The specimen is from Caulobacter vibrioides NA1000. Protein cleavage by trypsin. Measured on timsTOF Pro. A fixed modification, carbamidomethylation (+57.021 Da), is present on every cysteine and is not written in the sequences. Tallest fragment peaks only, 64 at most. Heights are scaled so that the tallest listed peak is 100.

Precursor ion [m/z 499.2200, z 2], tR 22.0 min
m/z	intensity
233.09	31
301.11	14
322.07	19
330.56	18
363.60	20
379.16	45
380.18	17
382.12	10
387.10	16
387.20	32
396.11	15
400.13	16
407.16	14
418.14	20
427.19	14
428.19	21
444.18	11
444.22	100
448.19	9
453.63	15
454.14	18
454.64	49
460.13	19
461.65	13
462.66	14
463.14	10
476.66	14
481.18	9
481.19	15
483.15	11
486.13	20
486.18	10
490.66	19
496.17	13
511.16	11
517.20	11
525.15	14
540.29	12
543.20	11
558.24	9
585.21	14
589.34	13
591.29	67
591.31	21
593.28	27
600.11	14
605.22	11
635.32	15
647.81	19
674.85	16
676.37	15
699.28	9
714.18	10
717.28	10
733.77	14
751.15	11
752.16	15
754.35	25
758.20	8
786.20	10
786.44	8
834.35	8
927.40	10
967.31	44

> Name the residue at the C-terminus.
Arginine, written R.

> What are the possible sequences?
AGDYFGPDR, probability 0.98

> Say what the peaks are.
mz,ion
444.22,y4
591.29,y5
379.16,a4
387.20,y3
754.35,y6
407.16,b4
427.19,y4-NH3

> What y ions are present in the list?
y3, y4, y5 and y6.